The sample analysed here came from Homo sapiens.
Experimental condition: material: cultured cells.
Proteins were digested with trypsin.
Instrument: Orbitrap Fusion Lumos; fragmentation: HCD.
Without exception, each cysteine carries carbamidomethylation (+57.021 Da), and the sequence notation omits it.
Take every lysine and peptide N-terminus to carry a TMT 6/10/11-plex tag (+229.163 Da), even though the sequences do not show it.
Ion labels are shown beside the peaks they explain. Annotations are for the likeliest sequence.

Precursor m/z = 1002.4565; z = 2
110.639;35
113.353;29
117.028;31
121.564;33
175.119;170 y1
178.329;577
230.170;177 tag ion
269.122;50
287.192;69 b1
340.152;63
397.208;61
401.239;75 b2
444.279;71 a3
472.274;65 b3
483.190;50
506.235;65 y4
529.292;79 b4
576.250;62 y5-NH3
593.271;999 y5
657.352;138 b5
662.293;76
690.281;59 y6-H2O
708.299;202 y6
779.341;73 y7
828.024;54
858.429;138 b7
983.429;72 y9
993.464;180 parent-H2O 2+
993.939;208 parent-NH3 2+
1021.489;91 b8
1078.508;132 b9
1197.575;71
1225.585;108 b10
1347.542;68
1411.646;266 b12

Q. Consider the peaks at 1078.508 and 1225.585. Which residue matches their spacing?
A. The separation is 147.077, consistent with phenylalanine (F) at residue mass 147.068.

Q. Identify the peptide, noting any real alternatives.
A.
  GNAGQSNYGFAN(+0.98)SAMER (secure, 99%)

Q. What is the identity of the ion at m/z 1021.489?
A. m/z: 1021.489 | Ion: b8 | Description: the first 8 residues (GNAGQSNY), charge 1+

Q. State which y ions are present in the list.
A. y1, y4, y5, y6, y7 and y9.

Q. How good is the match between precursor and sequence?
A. The m/z should be 1002.4576 in theory, so the error is -1.1 ppm.

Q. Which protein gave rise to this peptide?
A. Fatty acid synthase (FASN, P49327), residues 2027 to 2043.